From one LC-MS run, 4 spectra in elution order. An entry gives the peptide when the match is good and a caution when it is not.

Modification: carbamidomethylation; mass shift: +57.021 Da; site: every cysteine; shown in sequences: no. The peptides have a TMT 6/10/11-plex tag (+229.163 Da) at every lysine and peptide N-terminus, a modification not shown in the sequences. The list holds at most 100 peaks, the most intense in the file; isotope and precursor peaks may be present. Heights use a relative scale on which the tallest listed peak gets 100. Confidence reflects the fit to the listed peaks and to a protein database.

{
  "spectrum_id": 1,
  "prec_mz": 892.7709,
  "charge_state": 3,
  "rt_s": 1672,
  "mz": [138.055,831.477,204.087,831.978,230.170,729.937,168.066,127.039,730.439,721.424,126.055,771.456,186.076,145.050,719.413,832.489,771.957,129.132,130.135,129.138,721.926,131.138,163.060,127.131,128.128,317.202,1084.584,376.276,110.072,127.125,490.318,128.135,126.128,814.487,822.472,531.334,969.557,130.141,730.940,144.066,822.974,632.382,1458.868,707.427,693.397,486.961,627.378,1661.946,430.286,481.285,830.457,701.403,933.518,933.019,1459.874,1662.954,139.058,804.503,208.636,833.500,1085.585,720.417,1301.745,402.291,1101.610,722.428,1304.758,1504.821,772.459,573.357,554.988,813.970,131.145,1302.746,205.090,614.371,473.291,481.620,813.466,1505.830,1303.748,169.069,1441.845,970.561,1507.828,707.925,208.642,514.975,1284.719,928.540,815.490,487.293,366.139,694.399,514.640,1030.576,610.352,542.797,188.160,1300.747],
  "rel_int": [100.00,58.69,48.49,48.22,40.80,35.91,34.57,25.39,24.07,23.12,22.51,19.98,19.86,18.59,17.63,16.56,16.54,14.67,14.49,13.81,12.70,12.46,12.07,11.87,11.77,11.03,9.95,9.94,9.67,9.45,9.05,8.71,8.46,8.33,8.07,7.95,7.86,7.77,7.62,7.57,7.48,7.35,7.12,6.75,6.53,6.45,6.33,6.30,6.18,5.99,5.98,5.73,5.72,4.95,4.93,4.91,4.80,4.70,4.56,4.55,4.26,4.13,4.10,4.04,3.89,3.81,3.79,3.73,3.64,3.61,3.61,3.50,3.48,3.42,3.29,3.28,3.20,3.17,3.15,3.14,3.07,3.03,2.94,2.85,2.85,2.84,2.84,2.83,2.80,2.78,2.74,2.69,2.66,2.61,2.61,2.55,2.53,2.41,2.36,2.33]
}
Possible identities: {"SLTTSLHN(+1216.42)K isolated at M+1": "high, 90%"}
Fragment assignments: y1 at 376.276 | y2 at 490.318 | y3 at 627.378 | y6 at 928.540 | b1 at 317.202 | b2 at 430.286 | b3 at 531.334 | b4 at 632.382 | b5 at 719.413 | b7 at 969.557 | y2-NH3 at 473.291 | y3-NH3 at 610.352 | b4-H2O at 614.371 | b5-H2O at 701.403 | b6-H2O at 814.487 | a2 at 402.291 | HexNAc fragment oxonium at 138.055 | HexNAc fragment oxonium at 144.066 | HexNAc-2H2O oxonium at 168.066 | HexNAc-H2O oxonium at 186.076 | HexNAc oxonium at 204.087 | HexHexNAc oxonium at 366.139 | Y0(3+) at 486.961 | Y0(2+) at 729.937 | Y1(2+) at 831.477 | Y2(2+) at 933.019 | Y0 at 1458.868 | Y1 at 1661.946 | Imm-H at 110.072 | cleaved tag at 230.170 | tag reporter at 126.128 | tag reporter at 127.125 | tag reporter at 127.131 | tag reporter at 128.128 | tag reporter at 128.135 | tag reporter at 129.132 | tag reporter at 129.138 | tag reporter at 130.135 | tag reporter at 130.141 | tag reporter at 131.138 | tag reporter at 131.145 | HexNAc fragment oxonium M+1 at 139.058 | HexNAc-2H2O oxonium M+1 at 169.069 | HexNAc oxonium M+1 at 205.090 | Y0(3+) M+1 at 487.293 | b5 M+1 at 720.417 | Y0(2+) M+1 at 730.439 | Y0(2+) M+2 at 730.940 | b6-H2O M+1 at 815.490 | Y1(2+) M+1 at 831.978 | Y2(2+) M+1 at 933.518 | b7 M+1 at 970.561 | Y0 M+1 at 1459.874 | Y1 M+1 at 1662.954

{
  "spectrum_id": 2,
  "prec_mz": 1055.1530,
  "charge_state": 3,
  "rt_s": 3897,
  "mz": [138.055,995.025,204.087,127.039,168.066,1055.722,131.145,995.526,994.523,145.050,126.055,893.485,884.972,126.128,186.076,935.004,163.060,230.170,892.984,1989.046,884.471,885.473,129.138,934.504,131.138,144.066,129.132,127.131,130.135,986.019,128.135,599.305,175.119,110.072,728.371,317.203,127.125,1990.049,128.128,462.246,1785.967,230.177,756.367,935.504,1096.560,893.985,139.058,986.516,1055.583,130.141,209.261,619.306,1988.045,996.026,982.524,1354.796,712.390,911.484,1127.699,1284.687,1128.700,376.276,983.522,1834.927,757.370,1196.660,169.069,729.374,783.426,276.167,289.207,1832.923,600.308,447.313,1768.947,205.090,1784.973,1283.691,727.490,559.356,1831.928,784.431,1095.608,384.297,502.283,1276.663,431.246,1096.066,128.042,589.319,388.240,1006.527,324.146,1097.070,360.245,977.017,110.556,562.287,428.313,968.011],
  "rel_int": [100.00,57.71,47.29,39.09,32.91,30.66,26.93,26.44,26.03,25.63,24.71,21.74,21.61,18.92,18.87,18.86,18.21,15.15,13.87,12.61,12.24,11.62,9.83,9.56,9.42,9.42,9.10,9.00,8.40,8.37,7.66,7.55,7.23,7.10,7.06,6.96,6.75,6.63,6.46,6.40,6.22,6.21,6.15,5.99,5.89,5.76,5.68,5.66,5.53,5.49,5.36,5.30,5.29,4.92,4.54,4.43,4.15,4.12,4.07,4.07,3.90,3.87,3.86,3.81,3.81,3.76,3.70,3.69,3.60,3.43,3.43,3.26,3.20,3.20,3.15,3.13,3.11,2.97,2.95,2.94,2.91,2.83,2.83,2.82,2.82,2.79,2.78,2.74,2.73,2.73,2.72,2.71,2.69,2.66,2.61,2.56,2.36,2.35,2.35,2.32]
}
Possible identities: {"SAN(+1378.48)STLAQALHWTR": "high, 90%"}
Fragment assignments: y1 at 175.119 | y2 at 276.167 | y3 at 462.246 | y4 at 599.305 | y5 at 712.390 | y6 at 783.426 | y7 at 911.484 | y8 at 982.524 | y9 at 1095.608 | y10 at 1196.660 | y11 at 1283.691 | b1 at 317.203 | b2 at 388.240 | b3 at 502.283 | b4 at 589.319 | a1 at 289.207 | a2 at 360.245 | HexNAc fragment oxonium at 138.055 | HexNAc fragment oxonium at 144.066 | HexNAc-2H2O oxonium at 168.066 | HexNAc-H2O oxonium at 186.076 | HexNAc oxonium at 204.087 | Y0(2+) at 892.984 | Y1(2+) at 994.523 | Y2(2+) at 1096.066 | Y0 at 1784.973 | Y1 at 1988.045 | int. HW at 324.146 | Imm-H at 110.072 | cleaved tag at 230.170 | tag reporter at 126.128 | tag reporter at 127.125 | tag reporter at 127.131 | tag reporter at 128.128 | tag reporter at 128.135 | tag reporter at 129.132 | tag reporter at 129.138 | tag reporter at 130.135 | tag reporter at 130.141 | tag reporter at 131.138 | tag reporter at 131.145 | HexNAc fragment oxonium M+1 at 139.058 | HexNAc-2H2O oxonium M+1 at 169.069 | HexNAc oxonium M+1 at 205.090 | y4 M+1 at 600.308 | y6 M+1 at 784.431 | Y0(2+) M+1 at 893.485 | Y0(2+) M+2 at 893.985 | y8 M+1 at 983.522 | Y1(2+) M+1 at 995.025 | Y1(2+) M+2 at 995.526 | Y1(2+) M+3 at 996.026 | Y2(2+) M+1 at 1096.560 | Y2(2+) M+2 at 1097.070 | y11 M+1 at 1284.687 | Y0 M+1 at 1785.967

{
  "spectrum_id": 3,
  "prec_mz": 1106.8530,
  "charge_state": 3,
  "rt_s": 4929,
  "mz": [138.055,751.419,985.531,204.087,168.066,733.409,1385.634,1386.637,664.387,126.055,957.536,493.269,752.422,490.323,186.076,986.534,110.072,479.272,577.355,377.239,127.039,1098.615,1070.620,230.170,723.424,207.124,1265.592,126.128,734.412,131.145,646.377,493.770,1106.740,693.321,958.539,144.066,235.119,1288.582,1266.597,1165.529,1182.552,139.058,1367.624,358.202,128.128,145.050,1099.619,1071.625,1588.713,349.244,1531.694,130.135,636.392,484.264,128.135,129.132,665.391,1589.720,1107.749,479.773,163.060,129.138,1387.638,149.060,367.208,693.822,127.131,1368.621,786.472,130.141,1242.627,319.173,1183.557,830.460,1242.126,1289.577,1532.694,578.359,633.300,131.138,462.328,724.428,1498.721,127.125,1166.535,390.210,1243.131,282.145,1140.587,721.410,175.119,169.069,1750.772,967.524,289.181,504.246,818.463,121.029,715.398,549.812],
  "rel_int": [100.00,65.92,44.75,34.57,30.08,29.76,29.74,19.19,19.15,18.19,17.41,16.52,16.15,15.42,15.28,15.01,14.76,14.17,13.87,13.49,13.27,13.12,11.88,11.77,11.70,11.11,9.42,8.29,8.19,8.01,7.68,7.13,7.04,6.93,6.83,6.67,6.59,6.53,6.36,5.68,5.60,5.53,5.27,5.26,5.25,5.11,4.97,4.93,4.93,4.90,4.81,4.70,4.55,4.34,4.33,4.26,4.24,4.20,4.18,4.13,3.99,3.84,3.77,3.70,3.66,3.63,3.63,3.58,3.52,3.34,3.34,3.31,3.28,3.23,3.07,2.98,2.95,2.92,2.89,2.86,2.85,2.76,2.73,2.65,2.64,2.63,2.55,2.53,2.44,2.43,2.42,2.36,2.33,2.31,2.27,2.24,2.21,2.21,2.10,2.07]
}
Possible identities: {"FLSSSPHLPPSSYFNASGR, glycosylated (about 1038 Da of glycan, composition uncertain)": "high, 90%"}
Fragment assignments: y1 at 175.119 | y3 at 319.173 | y4 at 390.210 | y11 at 1182.552 | b1 at 377.239 | b2 at 490.323 | b3 at 577.355 | b4 at 664.387 | b5 at 751.419 | b7 at 985.531 | b7(2+) at 493.269 | b8 at 1098.615 | b8(2+) at 549.812 | y11-NH3 at 1165.529 | b4-H2O at 646.377 | b5-H2O at 733.409 | b6-H2O at 830.460 | b7-H2O at 967.524 | b7-H2O(2+) at 484.264 | a1 at 349.244 | a2 at 462.328 | a4 at 636.392 | a5 at 723.424 | a7 at 957.536 | a8 at 1070.620 | HexNAc fragment oxonium at 138.055 | HexNAc fragment oxonium at 144.066 | HexNAc-2H2O oxonium at 168.066 | HexNAc-H2O oxonium at 186.076 | HexNAc oxonium at 204.087 | Y0(2+) at 1140.587 | Y1(2+) at 1242.126 | int. PH-CO at 207.124 | int. PH at 235.119 | int. PPS at 282.145 | Imm-H at 110.072 | cleaved tag at 230.170 | tag reporter at 126.128 | tag reporter at 127.125 | tag reporter at 127.131 | tag reporter at 128.128 | tag reporter at 128.135 | tag reporter at 129.132 | tag reporter at 129.138 | tag reporter at 130.135 | tag reporter at 130.141 | tag reporter at 131.138 | tag reporter at 131.145 | HexNAc fragment oxonium M+1 at 139.058 | HexNAc-2H2O oxonium M+1 at 169.069 | b7(2+) M+1 at 493.770 | b3 M+1 at 578.359 | b4 M+1 at 665.391 | a5 M+1 at 724.428 | b5-H2O M+1 at 734.412 | b5 M+1 at 752.422 | a7 M+1 at 958.539 | b7 M+1 at 986.534 | a8 M+1 at 1071.625 | b8 M+1 at 1099.619 | y11-NH3 M+1 at 1166.535 | y11 M+1 at 1183.557 | Y1(2+) M+1 at 1242.627 | Y1(2+) M+2 at 1243.131

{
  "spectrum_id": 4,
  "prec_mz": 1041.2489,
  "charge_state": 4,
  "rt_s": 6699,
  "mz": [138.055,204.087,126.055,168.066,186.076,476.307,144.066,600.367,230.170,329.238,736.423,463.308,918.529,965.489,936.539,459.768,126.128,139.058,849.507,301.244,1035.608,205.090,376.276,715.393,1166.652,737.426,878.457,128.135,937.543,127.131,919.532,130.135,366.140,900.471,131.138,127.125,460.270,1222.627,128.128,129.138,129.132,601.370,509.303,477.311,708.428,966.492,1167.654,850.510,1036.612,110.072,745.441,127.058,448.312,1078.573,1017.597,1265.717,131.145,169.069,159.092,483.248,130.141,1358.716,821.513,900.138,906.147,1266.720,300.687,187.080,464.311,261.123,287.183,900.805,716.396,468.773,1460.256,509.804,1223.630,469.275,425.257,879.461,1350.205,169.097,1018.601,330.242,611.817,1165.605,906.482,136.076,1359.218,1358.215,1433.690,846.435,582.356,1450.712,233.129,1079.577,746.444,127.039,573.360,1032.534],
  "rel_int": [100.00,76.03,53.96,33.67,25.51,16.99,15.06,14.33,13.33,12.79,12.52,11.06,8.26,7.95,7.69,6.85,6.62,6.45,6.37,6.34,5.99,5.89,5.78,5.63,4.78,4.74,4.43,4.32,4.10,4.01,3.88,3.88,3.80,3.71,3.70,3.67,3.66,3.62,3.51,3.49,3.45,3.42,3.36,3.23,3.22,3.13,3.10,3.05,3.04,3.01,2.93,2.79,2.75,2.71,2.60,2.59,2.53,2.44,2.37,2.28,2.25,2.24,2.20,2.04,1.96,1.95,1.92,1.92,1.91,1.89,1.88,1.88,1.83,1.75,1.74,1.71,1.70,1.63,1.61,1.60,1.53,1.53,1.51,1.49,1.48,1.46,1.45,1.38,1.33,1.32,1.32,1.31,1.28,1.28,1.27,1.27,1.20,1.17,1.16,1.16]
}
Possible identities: unassigned

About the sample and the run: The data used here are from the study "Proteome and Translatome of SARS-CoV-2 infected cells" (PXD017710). Sampled organism(s): Homo sapiens. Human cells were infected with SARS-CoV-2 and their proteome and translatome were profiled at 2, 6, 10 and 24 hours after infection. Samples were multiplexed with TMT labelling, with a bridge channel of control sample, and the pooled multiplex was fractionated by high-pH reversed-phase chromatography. Experimental condition: run type: fraction series; material: cells; fraction: 8. The peptides come from proteins digested with trypsin. Measured on Q Exactive HF (HCD).